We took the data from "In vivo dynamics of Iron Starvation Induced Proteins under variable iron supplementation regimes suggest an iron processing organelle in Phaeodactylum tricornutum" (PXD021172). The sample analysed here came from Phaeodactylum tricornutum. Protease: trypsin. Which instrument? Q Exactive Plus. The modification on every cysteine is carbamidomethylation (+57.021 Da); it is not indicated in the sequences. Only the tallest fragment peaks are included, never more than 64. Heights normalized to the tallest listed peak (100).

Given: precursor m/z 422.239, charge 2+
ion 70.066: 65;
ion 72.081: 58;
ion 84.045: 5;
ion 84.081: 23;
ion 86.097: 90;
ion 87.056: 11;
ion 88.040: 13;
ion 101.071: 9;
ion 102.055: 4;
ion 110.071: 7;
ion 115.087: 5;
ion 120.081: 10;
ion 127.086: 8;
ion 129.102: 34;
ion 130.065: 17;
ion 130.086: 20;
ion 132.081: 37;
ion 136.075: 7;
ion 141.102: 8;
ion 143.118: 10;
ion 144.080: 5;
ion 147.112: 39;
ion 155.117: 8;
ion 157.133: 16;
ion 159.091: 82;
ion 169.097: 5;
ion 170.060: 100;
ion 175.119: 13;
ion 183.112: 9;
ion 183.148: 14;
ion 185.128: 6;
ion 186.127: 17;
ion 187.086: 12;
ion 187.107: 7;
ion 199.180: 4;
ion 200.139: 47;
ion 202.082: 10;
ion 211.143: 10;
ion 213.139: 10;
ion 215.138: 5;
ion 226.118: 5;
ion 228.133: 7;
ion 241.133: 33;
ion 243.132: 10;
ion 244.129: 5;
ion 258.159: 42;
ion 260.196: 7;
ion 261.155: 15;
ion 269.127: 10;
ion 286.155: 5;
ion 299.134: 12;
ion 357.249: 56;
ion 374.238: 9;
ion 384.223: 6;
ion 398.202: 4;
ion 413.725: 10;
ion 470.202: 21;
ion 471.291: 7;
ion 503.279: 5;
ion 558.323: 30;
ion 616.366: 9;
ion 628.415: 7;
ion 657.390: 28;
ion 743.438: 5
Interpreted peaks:
* 70.066 = immonium P
* 72.081 = immonium V
* 84.081 = immonium K-NH3
* 86.097 = immonium L/I
* 87.056 = immonium N
* 129.102 = y1-H2O
* 130.086 = y1-NH3
* 147.112 = y1
* 159.091 = immonium W
* 169.097 = VS-H2O internal
* 183.148 = PL-CO internal
* 187.107 = VS internal
* 202.082 = SN internal
* 211.143 = PL internal
* 258.159 = a2
* 260.196 = y2
* 286.155 = b2
* 299.134 = SNP internal
* 357.249 = y3
* 398.202 = VSNP internal
* 413.725 = precursor-NH3++
* 470.202 = b4-NH3
* 471.291 = y4
* 558.323 = y5
* 657.390 = y6
Possible peptides:
- WVSNPLK (99%)
Formula: C40H62N10O10; Calculated monoisotopic mass: 842.4650 Da; Intensity explained: 57%; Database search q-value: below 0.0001; From protein: Photosystem I P700 chlorophyll a apoprotein A2 (psaB, A0T0M7); Protein positions: 77-83; Organism: Phaeodactylum tricornutum; Measured neutral mass: 842.463 Da; Residues the ladder does not order: none